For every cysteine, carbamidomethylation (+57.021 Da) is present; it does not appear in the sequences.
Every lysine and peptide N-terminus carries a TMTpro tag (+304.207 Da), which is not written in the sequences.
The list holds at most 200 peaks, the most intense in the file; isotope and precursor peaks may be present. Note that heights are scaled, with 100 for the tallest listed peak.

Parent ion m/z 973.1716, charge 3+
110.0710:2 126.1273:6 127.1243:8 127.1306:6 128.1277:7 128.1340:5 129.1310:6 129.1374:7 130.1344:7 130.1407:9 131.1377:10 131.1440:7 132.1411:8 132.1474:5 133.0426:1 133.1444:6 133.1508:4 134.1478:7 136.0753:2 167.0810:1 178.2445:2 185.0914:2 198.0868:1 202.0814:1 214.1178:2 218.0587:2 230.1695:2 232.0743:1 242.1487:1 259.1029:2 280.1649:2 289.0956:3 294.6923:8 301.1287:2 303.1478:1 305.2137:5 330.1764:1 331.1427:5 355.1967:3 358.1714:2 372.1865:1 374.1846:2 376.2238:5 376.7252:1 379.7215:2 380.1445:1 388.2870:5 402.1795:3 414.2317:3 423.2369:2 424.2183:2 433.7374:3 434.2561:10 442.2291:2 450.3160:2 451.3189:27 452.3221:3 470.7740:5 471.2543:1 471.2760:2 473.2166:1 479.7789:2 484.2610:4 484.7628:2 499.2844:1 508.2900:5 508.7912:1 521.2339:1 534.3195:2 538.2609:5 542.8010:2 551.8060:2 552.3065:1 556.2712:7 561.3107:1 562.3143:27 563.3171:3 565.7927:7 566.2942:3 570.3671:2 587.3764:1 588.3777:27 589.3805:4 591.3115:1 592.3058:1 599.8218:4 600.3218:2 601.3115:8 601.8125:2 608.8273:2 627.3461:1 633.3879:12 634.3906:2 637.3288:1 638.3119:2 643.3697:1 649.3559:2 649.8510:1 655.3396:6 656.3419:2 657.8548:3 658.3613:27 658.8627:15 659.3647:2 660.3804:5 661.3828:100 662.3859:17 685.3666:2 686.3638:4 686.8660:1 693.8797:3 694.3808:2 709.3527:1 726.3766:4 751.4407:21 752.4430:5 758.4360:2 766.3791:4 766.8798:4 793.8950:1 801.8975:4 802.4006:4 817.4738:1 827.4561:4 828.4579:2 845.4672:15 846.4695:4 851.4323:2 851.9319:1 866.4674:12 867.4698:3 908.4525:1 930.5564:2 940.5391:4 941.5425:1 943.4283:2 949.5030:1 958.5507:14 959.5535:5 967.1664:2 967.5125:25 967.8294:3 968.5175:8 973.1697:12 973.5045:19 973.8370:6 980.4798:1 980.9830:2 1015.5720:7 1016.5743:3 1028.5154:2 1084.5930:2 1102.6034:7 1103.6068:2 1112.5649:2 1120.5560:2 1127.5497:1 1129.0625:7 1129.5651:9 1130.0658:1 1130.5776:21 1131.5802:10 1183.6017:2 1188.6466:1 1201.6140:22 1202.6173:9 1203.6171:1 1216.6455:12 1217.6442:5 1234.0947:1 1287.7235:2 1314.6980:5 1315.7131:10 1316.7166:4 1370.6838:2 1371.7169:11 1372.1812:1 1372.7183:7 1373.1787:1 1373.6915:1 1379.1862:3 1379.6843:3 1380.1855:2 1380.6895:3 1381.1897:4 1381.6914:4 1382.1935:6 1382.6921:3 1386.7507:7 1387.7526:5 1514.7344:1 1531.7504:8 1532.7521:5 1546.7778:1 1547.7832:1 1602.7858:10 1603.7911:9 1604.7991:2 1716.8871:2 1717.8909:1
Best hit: EQVPSLGSNVACGLAYTDYHK
Match confidence: almost certain, 99%
PTMs: only the fixed ones
Calculated mass: 2916.4937 Da
Error: -0.2 ppm
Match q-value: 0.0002
Protein match: 2-hydroxyacyl-CoA lyase 2 (ILVBL, A1L0T0)
Organism: Homo sapiens
Measured neutral mass: 2916.493 Da
Order not shown by the fragments: none
Labelled peaks: imm(H) at 110.07, tag reporter at 126.13, tag reporter at 127.12, tag reporter at 127.13, tag reporter at 128.13, tag reporter at 128.13, tag reporter at 129.13, tag reporter at 129.14, tag reporter at 130.13, tag reporter at 130.14, tag reporter at 131.14, tag reporter at 131.14, tag reporter at 132.14, tag reporter at 132.15, imm(C(cam)) at 133.04, tag reporter at 133.14, tag reporter at 133.15, tag reporter at 134.15, imm(Y) at 136.08, PS-H2O internal at 167.08, PS internal at 185.09, SN internal at 202.08, NV internal at 214.12, CG internal at 218.06, AC internal at 232.07, GLA internal at 242.15, GSN internal at 259.10, ACG internal at 289.10, y2(2+) at 294.69, YH internal at 301.13, cleaved tag at 305.21, VAC internal at 331.14, PSLG internal at 355.20, GSNV internal at 358.17, LGSN internal at 372.19, y3(2+) at 376.22, y3(2+) isotope at 376.73, YTD internal at 380.14, ACGL internal at 402.18, y4(2+) at 433.74, b1 at 434.26, PSLGS internal at 442.23, y1 at 451.32, y1 isotope at 452.32, y5(2+) at 484.26, y5(2+) isotope at 484.76, a2 at 534.32, PSLGSN internal at 556.27, b2 at 562.31, b2 isotope at 563.32, y6(2+) at 565.79, y6(2+) isotope at 566.29, y2-H2O at 570.37, y2 at 588.38, y2 isotope at 589.38, y7-H2O(2+) at 592.31, y7(2+) at 601.31, y7(2+) isotope at 601.81, a3 at 633.39, a3 isotope at 634.39, b3-H2O at 643.37, y8(2+) at 657.85, b3 at 661.38, b3 isotope at 662.39, y9(2+) at 686.36, y9(2+) isotope at 686.87, y3 at 751.44, y3 isotope at 752.44, b4 at 758.44, y10(2+) at 766.38, y10(2+) isotope at 766.88, y11(2+) at 801.90, y11(2+) isotope at 802.40, a5 at 817.47, b5-H2O at 827.46, b5-H2O isotope at 828.46, b5 at 845.47, b5 isotope at 846.47, y12(2+) at 851.43, y12(2+) isotope at 851.93, y4 at 866.47, y4 isotope at 867.47, y13(2+) at 908.45, a6 at 930.56, b6-H2O at 940.54, b6-H2O isotope at 941.54, y5-H2O at 949.50, b6 at 958.55, b6 isotope at 959.55, precursor-H2O(3+) at 967.17, y5 at 967.51, y5 isotope at 968.52, precursor(3+) at 973.17, precursor(3+) isotope at 973.50, precursor(3+) 2nd isotope at 973.84, y15(2+) at 980.48, y15(2+) isotope at 980.98, b7 at 1015.57, b7 isotope at 1016.57, y16-NH3(2+) at 1028.52, b8-H2O at 1084.59, b8 at 1102.60, b8 isotope at 1103.61, y6-H2O at 1112.56, y18-NH3(2+) at 1120.56, y18(2+) at 1129.06, y18(2+) isotope at 1129.57, y18(2+) 2nd isotope at 1130.07, y6 at 1130.58, y6 isotope at 1131.58, y7-H2O at 1183.60, a9 at 1188.65, y7 at 1201.61, y7 isotope at 1202.62, y7 2nd isotope at 1203.62, b9 at 1216.65, b9 isotope at 1217.64, b20(2+) at 1234.09, a10 at 1287.72, y8 at 1314.70, b10 at 1315.71, b10 isotope at 1316.72, y9 at 1371.72, y9 isotope at 1372.72, b11 at 1386.75, b11 isotope at 1387.75, y10-NH3 at 1514.73, y10 at 1531.75, y10 isotope at 1532.75, b12 at 1546.78, b12 isotope at 1547.78, y11 at 1602.79, y11 isotope at 1603.79, y11 2nd isotope at 1604.80, b14 at 1716.89, b14 isotope at 1717.89

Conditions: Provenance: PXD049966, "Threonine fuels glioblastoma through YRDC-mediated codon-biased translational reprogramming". The sample comes from Homo sapiens. Experimental condition: strain: GSC456; material: glioblastoma stem cells; health: glioblastoma; fraction: 04. For digestion, trypsin was used. Spectra were acquired by HCD fragmentation; the instrument was Orbitrap Fusion Lumos.